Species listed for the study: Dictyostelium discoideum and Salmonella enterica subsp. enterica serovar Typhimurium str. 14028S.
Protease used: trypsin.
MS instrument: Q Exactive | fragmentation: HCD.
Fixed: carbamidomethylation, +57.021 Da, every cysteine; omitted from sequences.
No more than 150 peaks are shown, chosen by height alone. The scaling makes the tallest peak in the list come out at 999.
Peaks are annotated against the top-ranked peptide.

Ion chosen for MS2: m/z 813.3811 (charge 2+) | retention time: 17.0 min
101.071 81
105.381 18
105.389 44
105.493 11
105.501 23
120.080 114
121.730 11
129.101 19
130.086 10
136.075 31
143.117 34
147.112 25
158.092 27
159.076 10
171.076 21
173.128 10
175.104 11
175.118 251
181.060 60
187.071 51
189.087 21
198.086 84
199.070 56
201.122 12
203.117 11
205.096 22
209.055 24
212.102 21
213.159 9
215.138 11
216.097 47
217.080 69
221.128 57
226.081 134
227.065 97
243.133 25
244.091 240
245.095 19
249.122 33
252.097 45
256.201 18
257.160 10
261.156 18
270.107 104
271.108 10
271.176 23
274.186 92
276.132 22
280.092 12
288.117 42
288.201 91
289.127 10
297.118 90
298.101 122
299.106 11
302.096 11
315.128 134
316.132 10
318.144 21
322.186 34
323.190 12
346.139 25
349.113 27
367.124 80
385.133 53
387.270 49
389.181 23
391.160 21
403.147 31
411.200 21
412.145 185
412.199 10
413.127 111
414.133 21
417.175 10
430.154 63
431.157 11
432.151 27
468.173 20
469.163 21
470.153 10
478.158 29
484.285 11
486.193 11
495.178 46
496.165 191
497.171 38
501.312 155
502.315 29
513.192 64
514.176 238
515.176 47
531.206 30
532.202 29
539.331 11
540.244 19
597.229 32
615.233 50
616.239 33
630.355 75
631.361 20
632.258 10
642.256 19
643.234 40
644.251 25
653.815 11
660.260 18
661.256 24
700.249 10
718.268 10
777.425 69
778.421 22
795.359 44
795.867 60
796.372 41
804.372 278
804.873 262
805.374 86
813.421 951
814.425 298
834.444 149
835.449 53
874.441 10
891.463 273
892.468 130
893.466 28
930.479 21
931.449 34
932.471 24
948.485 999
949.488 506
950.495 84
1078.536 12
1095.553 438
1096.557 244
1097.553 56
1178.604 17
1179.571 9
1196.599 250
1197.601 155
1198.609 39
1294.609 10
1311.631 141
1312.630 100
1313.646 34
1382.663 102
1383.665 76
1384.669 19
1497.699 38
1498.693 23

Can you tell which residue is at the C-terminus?
Arginine, i.e. R.

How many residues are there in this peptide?
15 residues in total.

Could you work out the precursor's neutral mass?
That works out to 1624.748 Da: (m/z − 1.00728) × 2.

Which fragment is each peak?
101.071	a1
120.080	immonium F
158.092	y1-17
159.076	DA-28 internal
175.118	y1
187.071	DA internal
189.087	DT-28 internal
199.070	DT-18 internal
205.096	FG internal
213.159	VL internal
216.097	a2
217.080	DT internal
221.128	TF-28 internal
226.081	b2-18
227.065	b2-17
244.091	b2
245.095	b2 iso1
249.122	TF internal
270.107	ADT-18 internal
271.108	ADT-18 internal iso1
271.176	y2-17
288.117	ADT internal
288.201	y2
297.118	b3-18
298.101	b3-17
299.106	b3-17 iso1
302.096	DAD internal
315.128	b3
316.132	b3 iso1
387.270	y3
391.160	FEN internal
403.147	DADT internal
412.145	b4-18
413.127	b4-17
414.133	b4-17 iso1
430.154	b4
431.157	b4 iso1
484.285	y4-17
501.312	y4
502.315	y4 iso1
513.192	b5-18
514.176	b5-17
515.176	b5-17 iso1
531.206	b5
630.355	y5
631.361	y5 iso1
660.260	b6-18
718.268	b7-17
777.425	y6
804.372	prec-18^2+
804.873	prec-18^2+ iso1
805.374	prec-18^2+ iso2
834.444	y7
835.449	y7 iso1
874.441	y8-17
891.463	y8
892.468	y8 iso1
893.466	y8 iso2
930.479	y9-18
948.485	y9
949.488	y9 iso1
950.495	y9 iso2
1078.536	y10-17
1095.553	y10
1096.557	y10 iso1
1097.553	y10 iso2
1179.571	y11-17
1196.599	y11
1197.601	y11 iso1
1198.609	y11 iso2
1294.609	y12-17
1311.631	y12
1312.630	y12 iso1
1382.663	y13
1383.665	y13 iso1
1384.669	y13 iso2
1497.699	y14
1498.693	y14 iso1

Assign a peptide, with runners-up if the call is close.
QDADTFGGGFENVLR
P(correct): 99%

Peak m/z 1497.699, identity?
The peak at m/z 1497.699 is the ion y14, which here means the last 14 residues (DADTFGGGFENVLR), charge 1+.

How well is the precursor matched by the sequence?
The error is -0.3 ppm relative to the theoretical m/z of 813.3814.

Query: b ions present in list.
b2, b3, b4 and b5.

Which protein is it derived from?
Protein VASP homolog (vasp, Q5TJ65, Dictyostelium discoideum), residues 94 to 108.